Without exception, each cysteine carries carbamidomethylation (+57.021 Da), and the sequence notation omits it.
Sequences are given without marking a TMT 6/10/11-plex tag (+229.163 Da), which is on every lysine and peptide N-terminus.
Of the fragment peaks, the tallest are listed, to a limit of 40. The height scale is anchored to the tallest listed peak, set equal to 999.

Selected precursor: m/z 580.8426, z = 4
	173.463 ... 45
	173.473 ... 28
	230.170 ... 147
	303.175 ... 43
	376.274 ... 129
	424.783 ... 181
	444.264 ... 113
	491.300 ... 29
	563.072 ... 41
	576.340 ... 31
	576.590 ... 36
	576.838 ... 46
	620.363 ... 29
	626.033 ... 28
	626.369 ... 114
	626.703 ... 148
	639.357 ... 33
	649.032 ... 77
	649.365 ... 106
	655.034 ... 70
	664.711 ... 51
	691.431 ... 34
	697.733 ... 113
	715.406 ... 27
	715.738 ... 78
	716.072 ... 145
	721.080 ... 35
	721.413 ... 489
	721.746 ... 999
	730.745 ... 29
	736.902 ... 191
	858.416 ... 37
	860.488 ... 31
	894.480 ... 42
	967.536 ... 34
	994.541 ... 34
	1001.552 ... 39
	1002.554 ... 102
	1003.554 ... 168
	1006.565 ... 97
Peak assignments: 230.170 is intact tag, 376.274 is y1, 424.783 is y3^2, 444.264 is b2, 491.300 is y2, 576.340 is prec-18^4, 576.590 is prec-17^4, 576.838 is prec-17^4 M+1, 626.369 is y10^3, 626.703 is y10^3 M+1, 639.357 is y7^2, 649.032 is b11^3, 649.365 is b11^3 M+1, 664.711 is y11^3, 736.902 is b9^2
Assignment: VDEKLDQADKDK
Conf.: high
Lower-ranked matches: none
Calculated monoisotopic mass: 2319.3457 Da
Precursor mass error: -1.9 ppm
Share of listed intensity explained: 34%

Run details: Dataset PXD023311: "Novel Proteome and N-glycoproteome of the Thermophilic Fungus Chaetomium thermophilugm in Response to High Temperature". Sample organism: Thermochaetoides thermophila. Recorded for this sample: strain: CGMCC 3.17990; material: mycelium; medium: CCM medium; time: 3 days growth; temperature: 30, 50 and 55 °C mixed in one TMT set; fraction: 10. Enzymatic digestion was performed using trypsin. Tandem mass spectra were obtained on Q Exactive Plus by means of HCD fragmentation.